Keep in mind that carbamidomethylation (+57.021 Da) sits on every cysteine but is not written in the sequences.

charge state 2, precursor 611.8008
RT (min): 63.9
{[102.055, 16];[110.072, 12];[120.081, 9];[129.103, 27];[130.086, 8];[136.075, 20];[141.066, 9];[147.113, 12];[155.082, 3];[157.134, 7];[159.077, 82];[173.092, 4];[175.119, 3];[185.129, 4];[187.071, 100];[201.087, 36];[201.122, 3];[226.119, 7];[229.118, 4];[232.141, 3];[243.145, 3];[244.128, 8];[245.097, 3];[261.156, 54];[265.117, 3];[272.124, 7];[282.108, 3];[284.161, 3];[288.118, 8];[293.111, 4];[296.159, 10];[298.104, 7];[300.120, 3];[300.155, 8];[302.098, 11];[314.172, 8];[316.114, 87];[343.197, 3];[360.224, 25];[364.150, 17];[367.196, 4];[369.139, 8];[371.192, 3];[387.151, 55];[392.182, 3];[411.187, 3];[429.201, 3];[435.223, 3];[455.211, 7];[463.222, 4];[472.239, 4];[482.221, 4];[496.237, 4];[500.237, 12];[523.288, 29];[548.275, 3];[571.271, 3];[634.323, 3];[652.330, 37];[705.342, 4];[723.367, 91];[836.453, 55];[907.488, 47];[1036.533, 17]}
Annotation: 102.055: imm. E, 129.103: y1-H2O+, 130.086: y1-NH3+, 136.075: imm. Y, 147.113: y1+, 157.134: int(AL-CO), 159.077: a2+, 173.092: int(AE-CO), 185.129: int(AL), 187.071: b2+, 201.087: int(AE), 243.145: y2-H2O+, 244.128: y2-NH3+, 261.156: y2+, 265.117: int(EY-CO), 272.124: int(AEA), 288.118: a3+, 293.111: int(EY), 296.159: int(EAL-H2O), 298.104: b3-H2O+, 314.172: int(EAL), 316.114: b3+, 343.197: y3-NH3+, 360.224: y3+, 364.150: int(AEY), 369.139: b4-H2O+, 387.151: b4+, 392.182: int(EYV), 463.222: int(AEYV), 472.239: a5+, 482.221: b5-H2O+, 500.237: b5+, 523.288: y4+, 571.271: b6+, 634.323: y5-H2O+, 652.330: y5+, 723.367: y6+, 836.453: y7+, 907.488: y8+, 1036.533: y9+
Candidate peptides:
1) N(+0.98)AEALAEYVNK (firm, 99%)
Chemical formula: C53H83N13O20
Calculated monoisotopic mass: 1221.5877 Da
Precursor mass error: -0.6 ppm
Intensity explained: 89%
Neutral mass: 1221.587 Da

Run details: The specimen is from Arabidopsis thaliana. Recorded for this sample: strain: Columbia-0; genotype: wild type. Cleaved with trypsin. Fragmentation was carried out by HCD, with Q Exactive HF as the instrument.